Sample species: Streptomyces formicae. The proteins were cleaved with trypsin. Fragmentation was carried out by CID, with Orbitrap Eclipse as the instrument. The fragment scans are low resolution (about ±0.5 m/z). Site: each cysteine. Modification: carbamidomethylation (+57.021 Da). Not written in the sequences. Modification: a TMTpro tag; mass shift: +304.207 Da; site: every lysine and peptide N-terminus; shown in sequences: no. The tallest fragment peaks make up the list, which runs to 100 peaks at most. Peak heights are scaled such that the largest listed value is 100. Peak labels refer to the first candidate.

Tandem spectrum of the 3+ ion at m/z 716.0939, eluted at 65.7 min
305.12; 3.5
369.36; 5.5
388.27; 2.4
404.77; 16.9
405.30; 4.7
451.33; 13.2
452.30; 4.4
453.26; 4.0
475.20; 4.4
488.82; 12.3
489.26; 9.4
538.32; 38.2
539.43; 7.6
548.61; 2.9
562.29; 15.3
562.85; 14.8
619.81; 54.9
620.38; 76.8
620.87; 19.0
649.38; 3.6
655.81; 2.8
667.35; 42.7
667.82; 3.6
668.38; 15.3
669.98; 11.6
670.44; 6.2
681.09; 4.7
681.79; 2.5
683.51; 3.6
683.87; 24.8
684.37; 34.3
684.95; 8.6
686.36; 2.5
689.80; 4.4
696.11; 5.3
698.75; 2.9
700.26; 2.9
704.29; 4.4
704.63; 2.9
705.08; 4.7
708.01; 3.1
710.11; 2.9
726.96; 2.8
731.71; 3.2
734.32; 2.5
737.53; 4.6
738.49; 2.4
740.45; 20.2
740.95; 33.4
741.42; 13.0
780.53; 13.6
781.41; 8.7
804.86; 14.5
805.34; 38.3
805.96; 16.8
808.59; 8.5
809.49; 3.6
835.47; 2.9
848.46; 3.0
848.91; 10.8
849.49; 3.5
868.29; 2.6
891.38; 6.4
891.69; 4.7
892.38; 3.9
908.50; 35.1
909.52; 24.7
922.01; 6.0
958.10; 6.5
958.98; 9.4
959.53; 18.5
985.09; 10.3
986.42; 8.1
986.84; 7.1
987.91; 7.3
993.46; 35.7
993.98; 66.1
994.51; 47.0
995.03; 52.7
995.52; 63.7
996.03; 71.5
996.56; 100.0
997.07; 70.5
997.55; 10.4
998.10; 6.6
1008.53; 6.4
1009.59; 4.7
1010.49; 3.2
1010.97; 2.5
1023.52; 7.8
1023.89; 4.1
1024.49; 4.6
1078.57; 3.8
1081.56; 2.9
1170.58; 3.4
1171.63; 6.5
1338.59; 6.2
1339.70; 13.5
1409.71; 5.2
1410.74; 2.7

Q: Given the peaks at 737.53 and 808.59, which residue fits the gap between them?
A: The spacing comes out at 71.06. That corresponds to alanine (A), residue mass 71.04.

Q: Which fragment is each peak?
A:
y1 +K 451.33
y2 +S 538.32
y3 +E 667.35
y5 +QL 908.50
y6 +D 1023.52
y7 +F 1170.58
y9 +PA 1338.59
y9++ 669.98
y10 +A 1409.71
b1 +K 737.53
b2 +A 808.59
b2++ 404.77
b4++ +PA 488.82
b5++ +F 562.29
b6++ +D 619.81
b7++ +Q 684.37
b8++ +L 740.45
b9++ +E 805.34
b10++ +S 848.91
y3-H2O 649.38
b4-NH3 959.53
y4 or a2 780.53
y1 isotope 452.30
y2 isotope 539.43
b1 isotope 738.49
b2 isotope 809.49
y5 isotope 909.52
y10 isotope 1410.74

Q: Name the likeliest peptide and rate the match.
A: KAPAFDQLESK
Conf.: very high, 99%